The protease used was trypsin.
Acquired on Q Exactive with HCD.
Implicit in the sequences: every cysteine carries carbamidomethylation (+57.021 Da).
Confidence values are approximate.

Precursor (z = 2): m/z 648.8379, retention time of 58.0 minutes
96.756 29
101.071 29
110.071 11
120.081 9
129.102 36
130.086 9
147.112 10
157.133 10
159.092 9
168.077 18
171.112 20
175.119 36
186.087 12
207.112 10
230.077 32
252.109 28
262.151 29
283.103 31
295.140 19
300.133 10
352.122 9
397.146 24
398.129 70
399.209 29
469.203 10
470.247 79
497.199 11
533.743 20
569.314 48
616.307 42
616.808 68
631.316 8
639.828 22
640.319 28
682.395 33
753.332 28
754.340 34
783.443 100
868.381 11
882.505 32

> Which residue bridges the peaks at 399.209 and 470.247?
The peaks are 71.038 apart, matching alanine (A) with residue mass 71.037.

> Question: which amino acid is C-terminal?
R, arginine.

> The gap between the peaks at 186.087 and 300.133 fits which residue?
gap=114.046; residue=asparagine (N); residue mass=114.043

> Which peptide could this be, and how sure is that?
QGNDVTLVAHSR, probability 0.99

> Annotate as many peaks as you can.
175.119 y1
262.151 y2
399.209 y3
470.247 y4
569.314 y5
682.395 y6
783.443 y7
882.505 y8
186.087 b2
300.133 b3
168.077 b2-18
283.103 b3-17
397.146 b4-18
398.129 b4-17
497.199 b5-17
101.071 a1
639.828 p-18^2+
640.319 p-17^2+
171.112 VA internal
230.077 ND internal
110.071 imm. H

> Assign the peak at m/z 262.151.
m/z 262.151 is identified as y2, representing the last 2 residues (SR), charge 1+.